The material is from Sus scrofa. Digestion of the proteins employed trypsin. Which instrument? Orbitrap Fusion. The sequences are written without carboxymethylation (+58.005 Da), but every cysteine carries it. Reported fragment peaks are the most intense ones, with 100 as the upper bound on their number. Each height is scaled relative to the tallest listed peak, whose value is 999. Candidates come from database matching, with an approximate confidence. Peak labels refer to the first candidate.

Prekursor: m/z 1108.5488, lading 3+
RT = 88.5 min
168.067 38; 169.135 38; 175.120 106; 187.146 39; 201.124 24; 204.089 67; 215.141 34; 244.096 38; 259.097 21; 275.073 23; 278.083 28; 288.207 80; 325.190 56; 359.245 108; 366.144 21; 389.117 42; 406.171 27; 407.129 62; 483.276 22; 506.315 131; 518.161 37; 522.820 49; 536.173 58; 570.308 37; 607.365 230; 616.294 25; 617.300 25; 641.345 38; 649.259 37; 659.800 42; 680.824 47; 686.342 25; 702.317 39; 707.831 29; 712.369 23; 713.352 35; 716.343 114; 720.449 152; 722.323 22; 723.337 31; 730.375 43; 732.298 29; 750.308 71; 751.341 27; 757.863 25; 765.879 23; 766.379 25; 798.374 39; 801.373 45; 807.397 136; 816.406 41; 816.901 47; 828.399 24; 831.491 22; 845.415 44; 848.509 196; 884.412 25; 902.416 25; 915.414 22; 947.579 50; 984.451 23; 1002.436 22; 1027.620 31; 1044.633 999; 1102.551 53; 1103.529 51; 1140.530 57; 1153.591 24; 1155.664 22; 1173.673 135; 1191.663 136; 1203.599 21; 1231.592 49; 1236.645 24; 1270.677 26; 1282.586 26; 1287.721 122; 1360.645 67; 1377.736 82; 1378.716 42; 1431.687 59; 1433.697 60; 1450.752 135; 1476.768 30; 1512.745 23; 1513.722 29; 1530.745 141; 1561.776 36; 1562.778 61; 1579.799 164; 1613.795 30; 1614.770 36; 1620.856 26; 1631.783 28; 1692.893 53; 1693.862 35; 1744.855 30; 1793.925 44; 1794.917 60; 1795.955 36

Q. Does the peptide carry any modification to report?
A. Yes, this peptide carries dioxidation on M18.

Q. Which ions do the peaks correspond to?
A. [(1044.633, "y9"), (607.365, "y5"), (848.509, "y7"), (1579.799, "y13"), (720.449, "y6"), (1530.745, "b14"), (807.397, "b15-H2O^2"), (1450.752, "y12"), (1173.673, "y10"), (506.315, "y4"), (1287.721, "y11"), (716.343, "b13^2"), (359.245, "y3"), (175.120, "y1"), (288.207, "y2"), (1360.645, "b12"), (407.129, "internal-EM(diox)N"), (1562.778, "y13-NH3"), (1794.917, "y15 iso1"), (1431.687, "b13"), (536.173, "internal-EM(diox)NE"), (1140.530, "b20^2"), (325.190, "internal-PVQ"), (1692.893, "y14"), (1102.551, "b10"), (947.579, "y8"), (522.820, "y9^2"), (1231.592, "b11"), (680.824, "b12^2"), (816.901, "b15^2 iso1"), (845.415, "b8"), (1793.925, "y15"), (730.375, "b7"), (389.117, "internal-EM(diox)N-H2O"), (816.406, "b15^2"), (187.146, "internal-TI-CO"), (244.096, "internal-NE"), (1614.770, "b15-NH3"), (1561.776, "y13-H2O"), (713.352, "b7-NH3"), (215.141, "internal-TI"), (1027.620, "y9-NH3"), (1613.795, "b15-H2O"), (1513.722, "b14-NH3"), (707.831, "b13-NH3^2"), (1631.783, "b15"), (278.083, "internal-M(diox)N"), (406.171, "internal-IEM(diox)"), (1270.677, "y11-NH3"), (766.379, "b14^2 iso1"), (616.294, "b11^2"), (201.124, "b2"), (712.369, "b7-H2O"), (1512.745, "b14-H2O"), (765.879, "b14^2"), (831.491, "y7-NH3"), (1155.664, "y10-H2O"), (1203.599, "a11"), (259.097, "internal-EE")]

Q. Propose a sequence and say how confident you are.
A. LSQTSNVDKEEEAVTIEM(diox)NEPVQLTFALR
Confidence: 90%
Other candidates: none close

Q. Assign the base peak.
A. m/z 1044.633 corresponds to y9, i.e. the last 9 residues (PVQLTFALR), charge 1+.